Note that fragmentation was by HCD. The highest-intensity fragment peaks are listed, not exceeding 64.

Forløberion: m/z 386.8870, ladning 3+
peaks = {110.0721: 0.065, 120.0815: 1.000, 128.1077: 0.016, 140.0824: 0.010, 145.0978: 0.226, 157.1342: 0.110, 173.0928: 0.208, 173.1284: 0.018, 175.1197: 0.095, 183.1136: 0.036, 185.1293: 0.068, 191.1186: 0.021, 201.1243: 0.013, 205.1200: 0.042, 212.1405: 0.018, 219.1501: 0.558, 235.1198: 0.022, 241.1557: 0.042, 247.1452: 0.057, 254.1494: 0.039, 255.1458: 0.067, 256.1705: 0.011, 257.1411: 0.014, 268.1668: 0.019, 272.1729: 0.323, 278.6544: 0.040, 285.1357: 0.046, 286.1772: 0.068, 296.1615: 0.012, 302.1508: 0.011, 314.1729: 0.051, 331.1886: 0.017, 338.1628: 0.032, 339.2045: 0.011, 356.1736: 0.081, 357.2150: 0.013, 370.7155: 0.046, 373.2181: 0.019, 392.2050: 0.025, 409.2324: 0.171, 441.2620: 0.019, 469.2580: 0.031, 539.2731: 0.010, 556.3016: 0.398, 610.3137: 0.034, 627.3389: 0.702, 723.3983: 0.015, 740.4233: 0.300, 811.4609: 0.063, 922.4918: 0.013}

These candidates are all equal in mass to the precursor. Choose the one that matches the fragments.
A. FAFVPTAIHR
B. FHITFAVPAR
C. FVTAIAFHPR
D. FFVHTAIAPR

Answer: C
Count of matched b and y ions: 1 for A, 2 for B, 12 for C and 2 for D.

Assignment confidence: 0.99
Peaks accounted for: immonium H = 110.0721, immonium F = 120.0815, TA-CO internal = 145.0978, AI-CO internal = 157.1342, TA internal = 173.0928, VT-CO internal = 173.1284, y1 = 175.1197, VT-H2O internal = 183.1136, AI internal = 185.1293, VT internal = 201.1243, y3++ = 205.1200, a2 = 219.1501, HP internal = 235.1198, b2 = 247.1452, y2-NH3 = 255.1458, FH-CO internal = 257.1411, TAI-H2O internal = 268.1668, y2 = 272.1729, y4++ = 278.6544, FH internal = 285.1357, TAI internal = 286.1772, y5++ = 314.1729, AFH internal = 356.1736, TAIA internal = 357.2150, y6++ = 370.7155, y3-NH3 = 392.2050, y3 = 409.2324, IAFH internal = 469.2580, y4-NH3 = 539.2731, y4 = 556.3016, y5-NH3 = 610.3137, y5 = 627.3389, y6-NH3 = 723.3983, y6 = 740.4233, y7 = 811.4609